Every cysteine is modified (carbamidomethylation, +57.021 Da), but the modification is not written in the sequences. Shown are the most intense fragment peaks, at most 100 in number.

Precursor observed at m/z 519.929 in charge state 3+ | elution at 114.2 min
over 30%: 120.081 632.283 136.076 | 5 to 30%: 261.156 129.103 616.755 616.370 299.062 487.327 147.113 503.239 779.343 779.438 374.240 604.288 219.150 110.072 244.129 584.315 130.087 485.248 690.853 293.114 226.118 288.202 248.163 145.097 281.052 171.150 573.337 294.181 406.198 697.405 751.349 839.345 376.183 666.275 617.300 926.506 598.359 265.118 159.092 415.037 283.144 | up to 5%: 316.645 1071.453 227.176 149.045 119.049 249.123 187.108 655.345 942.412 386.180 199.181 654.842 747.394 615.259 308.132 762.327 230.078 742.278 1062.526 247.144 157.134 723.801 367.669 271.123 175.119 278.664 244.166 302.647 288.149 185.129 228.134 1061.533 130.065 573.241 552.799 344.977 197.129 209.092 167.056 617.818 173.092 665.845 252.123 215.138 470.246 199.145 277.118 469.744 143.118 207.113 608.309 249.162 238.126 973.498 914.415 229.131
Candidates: {"MRSQEFYELLNK": "99%"}
Molecular formula: C69H108N18O21S
Monoisotopic mass: 1556.7657 Da
Intensity explained: 60%
Bond coverage: 9 of 11
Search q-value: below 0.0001
Protein match: Iodotyrosine deiodinase 1 (Iyd, Q9DCX8)
Location: 84-95
Measured neutral mass: 1556.765 Da
Assigned peaks:
y1	147.113
y2	261.156
y3	374.240
y4	487.327
y4²⁺	244.166
y5	616.370
y6	779.438
y7	926.506
b2	288.149
b4	503.239
b4²⁺	252.123
b5	632.283
b5²⁺	316.645
b6	779.343
b7	942.412
b8	1071.453
y1-H2O	129.103
y1-NH3	130.087
y2-NH3	244.129
y5-H2O	598.359
b2-NH3	271.123
b5-NH3	615.259
b5-NH3²⁺	308.132
b6-NH3	762.327
a5	604.288
a7	914.415
int(LL-CO)	199.181
int(LL)	227.176
int(LN)	228.134
int(EF-CO)	249.123
int(YE-CO)	265.118
int(EF)	277.118
int(YE)	293.114
int(YEL)	406.198
immonium F	120.081
immonium Y	136.076

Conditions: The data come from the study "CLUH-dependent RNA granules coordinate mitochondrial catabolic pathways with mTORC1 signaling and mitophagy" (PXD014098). The sample was sourced from Mus musculus. The sample: material: primary hepatocytes; genotype: liver-specific Cluh knockout. Enzyme: trypsin. Acquisition: HCD on Q Exactive.